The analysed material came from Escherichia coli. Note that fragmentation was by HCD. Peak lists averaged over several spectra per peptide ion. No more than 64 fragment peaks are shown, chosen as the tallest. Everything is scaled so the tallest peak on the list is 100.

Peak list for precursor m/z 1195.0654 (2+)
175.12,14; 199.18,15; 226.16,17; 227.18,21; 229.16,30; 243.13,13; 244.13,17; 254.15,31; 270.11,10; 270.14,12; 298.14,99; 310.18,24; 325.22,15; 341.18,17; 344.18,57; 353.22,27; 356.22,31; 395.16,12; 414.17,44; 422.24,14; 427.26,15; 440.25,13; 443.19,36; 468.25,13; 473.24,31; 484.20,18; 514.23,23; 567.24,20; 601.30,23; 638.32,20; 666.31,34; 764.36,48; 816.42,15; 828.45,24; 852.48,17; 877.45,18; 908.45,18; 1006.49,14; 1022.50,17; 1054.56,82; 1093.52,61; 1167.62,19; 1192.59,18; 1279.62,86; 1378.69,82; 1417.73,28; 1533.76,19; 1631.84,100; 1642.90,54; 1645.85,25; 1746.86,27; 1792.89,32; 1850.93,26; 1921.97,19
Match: E(-18.01)YAPAEDPGVVSVSEIYQYYK, 99%
Elemental formula: C111H157N23O36
Matched intensity: 51%
Backbone bonds with an ion: 15 of 20
From protein: Transaldolase B (talB, P0A870)
Organism: Escherichia coli
Assigned peaks: PGV internal 254.15; DPG internal 270.11; PAE internal 298.14; y2 310.18; PGVV internal 353.22; PGVVS internal 440.25; b4 443.19; y3 473.24; b5 514.23; PAEDPG internal 567.24; y4 601.30; y5 764.36; y14 2+ 816.42; y6 877.45; y7 1006.49; y18 2+ 1022.50; y8 1093.52; y9 1192.59; y10 1279.62; y11 1378.69; y14 1631.84; y15 1746.86